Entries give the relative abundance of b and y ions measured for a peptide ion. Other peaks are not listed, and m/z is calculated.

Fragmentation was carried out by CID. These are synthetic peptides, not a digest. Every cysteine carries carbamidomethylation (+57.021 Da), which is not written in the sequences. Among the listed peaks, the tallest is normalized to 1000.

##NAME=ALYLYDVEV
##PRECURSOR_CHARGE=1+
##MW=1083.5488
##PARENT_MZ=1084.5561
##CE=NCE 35
mz | Relative intensity | assignment
----- | ----- | -----
348.192 | 30 | b3+
461.276 | 50 | b4+
624.339 | 140 | b5+
737.372 | 40 | y6+
739.366 | 170 | b6+
838.435 | 1000 | b7+
900.435 | 50 | y7+
967.477 | 870 | b8+
//

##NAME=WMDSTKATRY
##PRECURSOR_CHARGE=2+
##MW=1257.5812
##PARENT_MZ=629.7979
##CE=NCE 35
mz | Relative intensity | assignment
----- | ----- | -----
182.081 | 10 | y1+
318.127 | 90 | b2+
319.685 | 20 | y5++
338.182 | 60 | y2+
370.208 | 30 | y6++
413.725 | 120 | y7++
433.154 | 90 | b3+
439.230 | 180 | y3+
461.210 | 10 | b8++
471.238 | 360 | y8++
510.267 | 560 | y4+
520.186 | 30 | b4+
536.758 | 340 | y9++
539.261 | 310 | b9++
621.234 | 1000 | b5+
638.362 | 230 | y5+
739.410 | 190 | y6+
749.329 | 40 | b6+
820.366 | 50 | b7+
826.442 | 380 | y7+
921.413 | 20 | b8+
941.469 | 830 | y8+
1072.509 | 100 | y9+
//

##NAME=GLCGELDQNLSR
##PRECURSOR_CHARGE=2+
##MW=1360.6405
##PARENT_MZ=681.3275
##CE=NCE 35
mz | Relative intensity | assignment
----- | ----- | -----
262.151 | 180 | y2+
331.143 | 90 | b3+
375.235 | 90 | y3+
388.165 | 20 | b4+
487.749 | 10 | y8++
489.278 | 240 | y4+
517.208 | 120 | b5+
596.275 | 1000 | y10++
617.337 | 200 | y5+
630.292 | 220 | b6+
652.817 | 40 | y11++
732.363 | 480 | y6+
745.319 | 100 | b7+
845.448 | 420 | y7+
873.377 | 100 | b8+
974.490 | 80 | y8+
987.420 | 50 | b9+
1031.512 | 350 | y9+
1100.504 | 170 | b10+
1187.536 | 70 | b11+
1191.542 | 30 | y10+
//

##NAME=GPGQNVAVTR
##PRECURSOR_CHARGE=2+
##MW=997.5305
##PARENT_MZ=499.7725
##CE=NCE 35
mz | Relative intensity | assignment
----- | ----- | -----
155.081 | 60 | b2+
175.119 | 140 | y1+
212.103 | 60 | b3+
276.167 | 460 | y2+
330.195 | 60 | y6++
340.162 | 240 | b4+
375.235 | 300 | y3+
394.225 | 100 | y7++
422.735 | 100 | y8++
446.272 | 1000 | y4+
454.204 | 160 | b5+
471.262 | 640 | y9++
545.341 | 400 | y5+
553.273 | 200 | b6+
624.310 | 160 | b7+
659.383 | 720 | y6+
723.378 | 160 | b8+
787.442 | 140 | y7+
824.426 | 60 | b9+
844.464 | 320 | y8+
//

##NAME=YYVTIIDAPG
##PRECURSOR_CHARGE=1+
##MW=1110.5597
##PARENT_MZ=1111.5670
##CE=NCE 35
mz | Relative intensity | assignment
----- | ----- | -----
527.250 | 10 | b4+
640.334 | 73 | b5+
753.418 | 73 | b6+
868.445 | 104 | b7+
939.482 | 1000 | b8+
1036.535 | 31 | b9+
//

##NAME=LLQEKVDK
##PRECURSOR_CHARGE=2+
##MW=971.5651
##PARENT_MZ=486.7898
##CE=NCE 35
mz | Relative intensity | assignment
----- | ----- | -----
147.113 | 50 | y1+
227.175 | 260 | b2+
245.155 | 20 | y4++
262.140 | 100 | y2+
355.234 | 170 | b3+
356.224 | 50 | b6++
361.208 | 120 | y3+
373.706 | 310 | y6++
413.737 | 40 | b7++
430.248 | 600 | y7++
612.372 | 30 | b5+
618.346 | 350 | y5+
711.440 | 150 | b6+
746.404 | 1000 | y6+
826.467 | 230 | b7+
859.488 | 70 | y7+
//

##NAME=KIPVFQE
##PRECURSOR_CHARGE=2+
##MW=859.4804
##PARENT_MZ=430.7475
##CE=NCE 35
mz | Relative intensity | assignment
----- | ----- | -----
148.060 | 120 | y1+
242.186 | 480 | b2+
276.119 | 250 | y2+
339.239 | 50 | b3+
357.221 | 180 | b6++
423.187 | 80 | y3+
438.307 | 180 | b4+
522.256 | 80 | y4+
585.376 | 240 | b5+
619.309 | 1000 | y5+
713.434 | 390 | b6+
//

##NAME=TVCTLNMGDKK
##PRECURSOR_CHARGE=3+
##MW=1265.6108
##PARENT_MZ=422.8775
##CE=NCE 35
mz | Relative intensity | assignment
----- | ----- | -----
201.123 | 80 | b2+
275.208 | 20 | y2+
390.235 | 20 | y3+
453.739 | 20 | y8++
533.755 | 1000 | y9++
583.289 | 30 | y10++
//

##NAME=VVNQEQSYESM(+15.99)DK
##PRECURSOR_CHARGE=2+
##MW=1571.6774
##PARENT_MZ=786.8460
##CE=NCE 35
mz | Relative intensity | assignment
----- | ----- | -----
262.140 | 30 | y2+
313.187 | 30 | b3+
409.175 | 40 | y3+
441.246 | 50 | b4+
496.207 | 300 | y4+
570.288 | 140 | b5+
625.250 | 200 | y5+
630.756 | 30 | y10++
687.778 | 1000 | y11++
698.347 | 140 | b6+
737.312 | 80 | y12++
875.345 | 370 | y7+
948.442 | 70 | b8+
1003.404 | 300 | y8+
1077.485 | 150 | b9+
1132.446 | 270 | y9+
1164.517 | 20 | b10+
1260.505 | 100 | y10+
1311.552 | 20 | b11+
1374.548 | 130 | y11+
1426.579 | 20 | b12+
//